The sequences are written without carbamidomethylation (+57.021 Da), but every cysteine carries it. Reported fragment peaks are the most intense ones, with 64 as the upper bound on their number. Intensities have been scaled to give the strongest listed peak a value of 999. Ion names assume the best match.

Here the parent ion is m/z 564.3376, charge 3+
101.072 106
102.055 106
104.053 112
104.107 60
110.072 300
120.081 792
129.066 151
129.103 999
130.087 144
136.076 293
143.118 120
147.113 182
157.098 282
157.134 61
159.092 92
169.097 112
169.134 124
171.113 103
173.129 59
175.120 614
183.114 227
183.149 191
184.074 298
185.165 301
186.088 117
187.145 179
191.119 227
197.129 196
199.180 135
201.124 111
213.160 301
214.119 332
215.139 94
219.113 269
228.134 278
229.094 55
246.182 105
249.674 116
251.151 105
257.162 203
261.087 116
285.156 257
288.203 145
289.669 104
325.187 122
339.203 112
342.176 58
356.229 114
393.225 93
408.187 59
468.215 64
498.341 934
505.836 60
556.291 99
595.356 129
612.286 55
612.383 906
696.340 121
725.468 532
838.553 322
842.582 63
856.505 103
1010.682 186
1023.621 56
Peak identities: 175.120 is y1 +R | 288.203 is y2 +L | 498.341 is y4 +PI | 249.674 is y4 2+ | 612.383 is y5 +N | 725.468 is y6 +L | 838.553 is y7 +L | 157.098 is b2 +GV | 214.119 is b3 +G | 285.156 is b4 +A | 595.356 is y5-NH3 | 129.103 is a2 | 257.162 is a4 | 129.066 is internal-GA | 143.118 is internal-AV-CO | 171.113 is internal-AV | 185.165 is internal-VL-CO | 186.088 is internal-GQ | 213.160 is internal-VL | 228.134 is internal-LN | 229.094 is internal-GNG | 325.187 is internal-LNP | 342.176 is internal-LGNG | 101.072 is Imm-Q
Top hit: GVGAVLGNGQLLNPILR (almost certain, 99%)
PTMs: none; Chemical formula: C75H131N23O21; Calculated mass: 1689.9890 Da; Precursor error: +1.2 ppm; Matched intensity: 56%; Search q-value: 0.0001; Species: Neurospora crassa; Precursor neutral mass: 1689.991 Da

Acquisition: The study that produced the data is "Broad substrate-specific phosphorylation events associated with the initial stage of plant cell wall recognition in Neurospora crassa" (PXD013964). Origin (species): Neurospora crassa. For digestion, trypsin was used. The instrument in this experiment was Q Exactive.